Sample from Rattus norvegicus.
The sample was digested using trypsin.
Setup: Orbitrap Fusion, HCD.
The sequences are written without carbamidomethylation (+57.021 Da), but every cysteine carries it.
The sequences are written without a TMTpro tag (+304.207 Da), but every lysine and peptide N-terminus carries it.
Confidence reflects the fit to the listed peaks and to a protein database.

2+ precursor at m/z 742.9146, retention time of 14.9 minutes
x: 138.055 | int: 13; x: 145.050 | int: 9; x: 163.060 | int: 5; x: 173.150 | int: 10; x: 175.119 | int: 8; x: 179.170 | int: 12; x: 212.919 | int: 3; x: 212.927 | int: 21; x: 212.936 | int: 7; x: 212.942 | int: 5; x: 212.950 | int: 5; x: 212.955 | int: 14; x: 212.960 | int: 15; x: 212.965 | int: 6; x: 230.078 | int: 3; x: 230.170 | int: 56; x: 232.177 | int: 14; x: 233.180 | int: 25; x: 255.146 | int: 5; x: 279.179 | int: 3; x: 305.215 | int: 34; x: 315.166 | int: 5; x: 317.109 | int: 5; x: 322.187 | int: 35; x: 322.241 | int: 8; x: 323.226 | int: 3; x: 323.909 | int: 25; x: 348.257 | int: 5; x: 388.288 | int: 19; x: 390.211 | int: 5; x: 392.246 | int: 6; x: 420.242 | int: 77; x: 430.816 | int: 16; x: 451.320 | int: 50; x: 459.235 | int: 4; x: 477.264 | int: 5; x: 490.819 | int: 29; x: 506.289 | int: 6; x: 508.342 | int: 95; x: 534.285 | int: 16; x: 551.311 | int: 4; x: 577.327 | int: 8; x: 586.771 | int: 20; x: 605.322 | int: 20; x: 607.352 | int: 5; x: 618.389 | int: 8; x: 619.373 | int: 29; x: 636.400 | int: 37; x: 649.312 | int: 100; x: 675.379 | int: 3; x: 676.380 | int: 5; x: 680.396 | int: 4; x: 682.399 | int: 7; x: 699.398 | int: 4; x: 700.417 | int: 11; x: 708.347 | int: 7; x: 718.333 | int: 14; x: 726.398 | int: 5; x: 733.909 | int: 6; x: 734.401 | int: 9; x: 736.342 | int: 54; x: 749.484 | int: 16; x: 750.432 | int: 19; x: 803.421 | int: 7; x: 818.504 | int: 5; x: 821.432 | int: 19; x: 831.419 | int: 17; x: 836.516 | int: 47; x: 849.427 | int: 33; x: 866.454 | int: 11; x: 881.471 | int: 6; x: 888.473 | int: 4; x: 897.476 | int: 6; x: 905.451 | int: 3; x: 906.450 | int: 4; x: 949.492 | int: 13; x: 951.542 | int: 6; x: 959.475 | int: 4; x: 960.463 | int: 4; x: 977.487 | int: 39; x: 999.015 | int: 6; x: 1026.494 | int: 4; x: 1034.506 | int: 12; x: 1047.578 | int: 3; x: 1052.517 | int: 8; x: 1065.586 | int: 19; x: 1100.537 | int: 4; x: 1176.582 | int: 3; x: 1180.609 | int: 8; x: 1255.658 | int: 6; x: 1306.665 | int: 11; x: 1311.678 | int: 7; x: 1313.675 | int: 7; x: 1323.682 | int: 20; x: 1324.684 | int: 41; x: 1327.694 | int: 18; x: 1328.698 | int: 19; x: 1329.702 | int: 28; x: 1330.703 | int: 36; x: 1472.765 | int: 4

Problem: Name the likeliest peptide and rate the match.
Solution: {"DNDSLQGK": "99%"}

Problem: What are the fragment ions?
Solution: 451.320 (y1) | 508.342 (y2) | 636.400 (y3) | 749.484 (y4) | 836.516 (y5) | 951.542 (y6) | 1065.586 (y7) | 420.242 (b1) | 534.285 (b2) | 649.312 (b3) | 736.342 (b4) | 849.427 (b5) | 977.487 (b6) | 1034.506 (b7) | 618.389 (y3-H2O) | 619.373 (y3-NH3) | 818.504 (y5-H2O) | 1047.578 (y7-H2O) | 718.333 (b4-H2O) | 831.419 (b5-H2O) | 959.475 (b6-H2O) | 960.463 (b6-NH3) | 392.246 (a1) | 506.289 (a2) | 708.347 (a4) | 821.432 (a5) | 949.492 (a6) | 733.909 (prec-H2O++) | 734.401 (prec-NH3++) | 230.078 (internal ND) | 317.109 (internal NDS) | 305.215 (tag ion)

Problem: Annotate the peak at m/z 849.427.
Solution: m/z 849.427 = b5; the first 5 residues (DNDSL), charge 1+.

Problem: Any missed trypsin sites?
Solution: None were missed.

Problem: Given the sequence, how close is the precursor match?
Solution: The computed m/z is 742.9137; the error is therefore +1.3 ppm.